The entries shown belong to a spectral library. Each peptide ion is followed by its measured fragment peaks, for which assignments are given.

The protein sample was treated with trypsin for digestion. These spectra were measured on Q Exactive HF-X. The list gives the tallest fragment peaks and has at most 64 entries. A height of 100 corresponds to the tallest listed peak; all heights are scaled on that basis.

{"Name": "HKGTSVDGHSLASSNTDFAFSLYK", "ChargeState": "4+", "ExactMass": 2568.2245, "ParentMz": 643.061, "mz": [101.071, 102.055, 110.072, 120.081, 129.102, 130.086, 136.076, 147.113, 171.077, 175.119, 185.092, 185.165, 191.118, 199.071, 201.123, 215.139, 217.082, 219.113, 235.108, 235.144, 243.134, 244.165, 248.150, 266.161, 272.172, 310.176, 330.183, 423.259, 446.225, 460.223, 462.267, 494.733, 497.271, 503.739, 510.292, 521.248, 546.284, 551.276, 555.225, 559.590, 559.925, 560.284, 595.799, 630.309, 633.854, 639.313, 657.361, 664.820, 673.825, 682.832, 725.358, 728.398, 730.846, 739.852, 819.372, 838.886, 839.378, 847.890, 875.465, 898.414, 925.437, 955.438, 990.494, 1042.469], "int": [6, 6, 47, 100, 39, 16, 32, 25, 5, 8, 7, 7, 8, 6, 7, 20, 9, 9, 9, 6, 13, 8, 7, 20, 7, 24, 6, 10, 8, 10, 6, 11, 6, 17, 22, 9, 8, 10, 7, 5, 9, 11, 31, 19, 7, 12, 43, 14, 17, 8, 9, 46, 8, 18, 5, 6, 13, 21, 36, 7, 5, 6, 20, 24], "ion": ["", "", "H immonium", "F immonium", "y_1-H2O", "y_1-NH3", "Y immonium", "y_1", "", "", "", "", "int FA-CO", "int TD-H2O", "int SL", "", "int TD", "int FA", "int FS", "", "", "", "b_2-H2O", "b_2", "", "y_2", "", "y_3", "", "b_9^2", "", "b_10-H2O^2", "", "b_10^2", "y_4", "", "", "b_11-H2O^2", "", "", "", "b_11^2", "b_12^2", "b_13-H2O^2", "", "b_13^2", "y_5", "", "b_14-H2O^2", "b_14^2", "b_7", "y_6", "b_15-H2O^2", "b_15^2", "", "b_17-H2O^2", "b_17-NH3^2", "b_17^2", "y_7", "", "", "", "y_8", ""]}
Confidence in the match: 99%